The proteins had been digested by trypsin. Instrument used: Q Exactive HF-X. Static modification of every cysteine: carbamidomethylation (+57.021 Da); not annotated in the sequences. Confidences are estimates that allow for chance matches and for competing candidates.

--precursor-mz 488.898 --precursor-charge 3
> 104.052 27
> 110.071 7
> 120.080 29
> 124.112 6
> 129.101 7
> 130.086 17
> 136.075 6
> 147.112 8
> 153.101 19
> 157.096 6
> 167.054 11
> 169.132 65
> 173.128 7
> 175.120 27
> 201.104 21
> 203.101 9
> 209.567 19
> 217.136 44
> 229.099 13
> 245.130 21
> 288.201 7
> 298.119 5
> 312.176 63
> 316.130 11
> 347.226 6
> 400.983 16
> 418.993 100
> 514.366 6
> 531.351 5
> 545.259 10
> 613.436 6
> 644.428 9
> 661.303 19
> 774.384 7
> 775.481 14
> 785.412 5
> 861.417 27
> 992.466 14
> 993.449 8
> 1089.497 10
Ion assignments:
y1 175.120
y2 312.176
y5 661.303
y6 774.384
y7 861.417
y8 992.466
y9 1089.497
y9++ 545.259
b2 245.130
a2 217.136
int MP-CO 201.104
int MP 229.099
int PMS-H2O 298.119
int PMS 316.130
immonium M 104.052
immonium H 110.071
immonium F 120.080
Candidate: LMMPMSLSFDHR (99%)
Modifications: none; Chemical formula: C63H101N17O17S3; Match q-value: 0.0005; Neutral mass: 1463.672 Da; Stretches of unproven order: L1-M2, S8-D10